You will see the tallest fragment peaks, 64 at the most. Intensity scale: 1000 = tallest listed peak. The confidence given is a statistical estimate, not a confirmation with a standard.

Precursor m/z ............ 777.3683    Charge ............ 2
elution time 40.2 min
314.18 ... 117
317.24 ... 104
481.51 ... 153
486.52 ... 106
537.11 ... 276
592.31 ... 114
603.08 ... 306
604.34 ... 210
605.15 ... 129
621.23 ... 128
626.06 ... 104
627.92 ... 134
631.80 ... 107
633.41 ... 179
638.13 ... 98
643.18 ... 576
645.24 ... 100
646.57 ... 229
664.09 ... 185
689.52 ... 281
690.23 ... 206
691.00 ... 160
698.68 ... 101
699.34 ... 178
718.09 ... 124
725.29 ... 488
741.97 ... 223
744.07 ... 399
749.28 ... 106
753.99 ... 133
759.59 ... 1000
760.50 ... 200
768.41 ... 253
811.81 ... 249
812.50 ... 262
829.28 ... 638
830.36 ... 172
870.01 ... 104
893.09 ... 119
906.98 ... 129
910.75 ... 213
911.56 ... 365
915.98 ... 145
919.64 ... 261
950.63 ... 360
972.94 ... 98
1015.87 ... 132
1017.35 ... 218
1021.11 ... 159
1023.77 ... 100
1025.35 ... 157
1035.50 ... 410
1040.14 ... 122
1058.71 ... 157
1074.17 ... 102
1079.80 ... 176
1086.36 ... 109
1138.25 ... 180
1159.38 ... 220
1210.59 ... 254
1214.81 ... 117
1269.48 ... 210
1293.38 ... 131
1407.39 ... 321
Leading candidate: GVQMNLWSTGWM[+15.9949]K, probability 0.98
Modified residues: oxidation on M12
Elemental formula: C69H104N18O19S2
Precursor error: +3.5 ppm
Matched intensity: 25%
Bond coverage: 7 of 12
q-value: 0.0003
Protein's organism: Akkermansia muciniphila
Ion assignments: [(537.11, "y(4)"), (638.13, "y(5)"), (643.18, "b(6)"), (699.34, "y(11)²⁺"), (725.29, "y(6)"), (768.41, "prec-H2O²⁺"), (829.28, "b(7)"), (830.36, "b(7) isotope"), (1017.35, "b(9)"), (1269.48, "y(10)"), (1407.39, "b(12)")]

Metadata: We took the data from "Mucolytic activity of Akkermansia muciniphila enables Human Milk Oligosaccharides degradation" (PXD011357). Sample organism: Akkermansia muciniphila ATCC BAA-835. Conditions of this sample: strain: Muc T (ATCC BAA-835); material: cells; genotype: wild type; medium: basal medium with 0.5% purified mucin; time: 15 h. The peptides result from digestion with trypsin. How were the spectra acquired? On LTQ Orbitrap, using CID. Fragment masses are of low resolution, good to about 0.5 m/z.